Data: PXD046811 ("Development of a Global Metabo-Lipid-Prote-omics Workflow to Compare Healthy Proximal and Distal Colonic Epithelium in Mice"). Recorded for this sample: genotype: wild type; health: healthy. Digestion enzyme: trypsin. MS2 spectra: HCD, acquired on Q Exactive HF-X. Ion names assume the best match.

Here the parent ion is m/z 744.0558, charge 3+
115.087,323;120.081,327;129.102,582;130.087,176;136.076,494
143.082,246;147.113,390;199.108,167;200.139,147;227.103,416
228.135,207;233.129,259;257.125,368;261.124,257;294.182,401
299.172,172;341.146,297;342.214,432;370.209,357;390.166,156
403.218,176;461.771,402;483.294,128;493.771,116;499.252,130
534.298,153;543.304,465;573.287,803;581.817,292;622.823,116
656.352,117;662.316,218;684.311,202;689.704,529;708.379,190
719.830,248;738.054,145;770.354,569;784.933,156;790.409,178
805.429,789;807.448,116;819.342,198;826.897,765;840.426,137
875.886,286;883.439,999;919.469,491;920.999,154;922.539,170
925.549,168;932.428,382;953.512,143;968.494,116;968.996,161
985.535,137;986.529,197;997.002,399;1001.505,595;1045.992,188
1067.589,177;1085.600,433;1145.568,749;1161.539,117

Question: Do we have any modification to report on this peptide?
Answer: No.

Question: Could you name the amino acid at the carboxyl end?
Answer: The residue is lysine (K).

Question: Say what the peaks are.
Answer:
- y1 +K, 147.113
- y2 +F, 294.182
- y6, 708.379
- y7 +P, 805.429
- y7^2, 403.218
- y8 +N, 919.469
- y10 +PE, 1145.568
- y10^2, 573.287
- y11^2 +V, 622.823
- y14^2 +PVK, 784.933
- y17^2 +GSK, 920.999
- y18^2 +E, 985.535
- y19^3 +P, 689.704
- b2 +YP, 261.124
- b3 +E, 390.166
- b6 +GSK, 662.316
- b9 +PVK, 986.529
- b9^2, 493.771
- b10 +V, 1085.600
- b10^2, 543.304
- b12^2 +PE, 656.352
- b18^2, 968.996
- y1-H2O, 129.102
- y1-NH3, 130.087
- b8-H2O, 840.426
- b10-H2O, 1067.589
- b10-H2O^2, 534.298
- a2, 233.129
- precursor-H2O^3, 738.054
- int PE-CO, 199.108
- int PE, 227.103
- int PEN, 341.146
- int GSKP, 370.209
- int PEGSK, 499.252
- imm F, 120.081
- imm Y, 136.076

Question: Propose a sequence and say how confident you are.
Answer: YPEGSKPVKVPENPPSMVFK
ID confidence: firm
Alternatives: nothing close